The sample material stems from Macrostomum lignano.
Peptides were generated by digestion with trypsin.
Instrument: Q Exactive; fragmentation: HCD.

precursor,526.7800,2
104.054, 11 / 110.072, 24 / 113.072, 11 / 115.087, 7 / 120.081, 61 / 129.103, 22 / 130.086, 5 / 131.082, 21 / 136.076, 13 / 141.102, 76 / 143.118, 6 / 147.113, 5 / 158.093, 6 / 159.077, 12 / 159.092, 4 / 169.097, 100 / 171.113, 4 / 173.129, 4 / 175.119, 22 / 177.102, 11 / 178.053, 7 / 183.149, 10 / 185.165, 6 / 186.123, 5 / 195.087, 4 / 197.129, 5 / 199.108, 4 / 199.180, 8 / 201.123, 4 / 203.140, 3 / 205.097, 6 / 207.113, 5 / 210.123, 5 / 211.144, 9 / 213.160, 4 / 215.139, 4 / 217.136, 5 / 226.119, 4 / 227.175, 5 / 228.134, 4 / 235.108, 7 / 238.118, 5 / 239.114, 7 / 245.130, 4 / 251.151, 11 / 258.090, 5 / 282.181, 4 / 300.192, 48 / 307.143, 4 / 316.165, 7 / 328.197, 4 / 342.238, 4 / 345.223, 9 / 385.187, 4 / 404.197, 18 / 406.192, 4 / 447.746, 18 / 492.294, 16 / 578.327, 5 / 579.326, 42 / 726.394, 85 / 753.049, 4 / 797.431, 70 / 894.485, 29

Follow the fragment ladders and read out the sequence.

Precursor m/z 526.7800 at 2+ works out to 1051.545 Da neutral mass.

y ladder as read from the C-terminus, with water plus a proton (19.018) as the base:
y1 175.119: +156.101 = R
y3 345.223: +170.104 = maybe A + V, or G + L/I; order not shown
y4 492.294: +147.071 = F
y5 579.326: +87.032 = S
y6 726.394: +147.068 = F
y7 797.431: +71.037 = A
y8 894.485: +97.054 = P
From the last y ion to the whole peptide (MH+): 158.07 = maybe A + S, or G + T; order not shown

The steps fix [158.07 Da]PAFSF[170.104 Da]R, where a mass stands for residues that they leave open.

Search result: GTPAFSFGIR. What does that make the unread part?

Gap 158.07 -> GT (158.069)
Gap 170.104 -> GI (170.106)
Peptide mass: 1051.545 Da (calculated).

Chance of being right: 99%
What each peak is:
120.081	F immonium
131.082	a2
141.102	PA-CO internal
143.118	GI-CO internal
158.093	y1-NH3
159.077	b2
169.097	PA internal
171.113	GI internal
175.119	y1
177.102	FG-CO internal
199.108	TP internal
205.097	FG internal
207.113	FS-CO internal
228.134	a3
235.108	FS internal
238.118	b3-H2O
316.165	PAF internal
328.197	y3-NH3
345.223	y3
447.746	y8++
492.294	y4
579.326	y5
726.394	y6
797.431	y7
894.485	y8